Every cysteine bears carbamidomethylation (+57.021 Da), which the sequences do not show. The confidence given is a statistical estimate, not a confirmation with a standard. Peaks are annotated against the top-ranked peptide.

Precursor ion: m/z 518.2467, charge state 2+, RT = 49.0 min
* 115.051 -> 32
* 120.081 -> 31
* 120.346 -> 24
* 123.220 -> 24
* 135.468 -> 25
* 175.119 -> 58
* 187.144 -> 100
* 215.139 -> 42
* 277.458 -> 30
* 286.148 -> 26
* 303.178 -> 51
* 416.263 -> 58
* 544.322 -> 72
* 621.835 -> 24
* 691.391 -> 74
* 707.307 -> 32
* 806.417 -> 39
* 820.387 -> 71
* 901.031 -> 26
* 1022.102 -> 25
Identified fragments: 175.12 = y1 +R, 303.18 = y2 +Q, 416.26 = y3 +I, 544.32 = y4 +Q, 691.39 = y5 +F, 806.42 = y6 +D, 115.05 = b2 +GG, 286.15 = y2-17, 120.08 = Imm-F
Match: GGDDFQIQR (confidence 0.99)
Mods: none
Explained intensity: 51%
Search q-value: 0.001
Protein match: RRM domain-containing protein (BV898_13802, A0A1W0W9N0)
Residues: 375-383
Measured neutral mass: 1034.479 Da
Residues whose order the peaks leave open: none

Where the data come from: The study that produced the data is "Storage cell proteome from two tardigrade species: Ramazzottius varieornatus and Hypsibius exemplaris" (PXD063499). Species listed for the study: Ramazzottius varieornatus and Hypsibius exemplaris. The sample: material: storage cells; treatment: starved 48 h. The proteins had been digested by trypsin. Which instrument and fragmentation? Orbitrap Exploris 480 and HCD.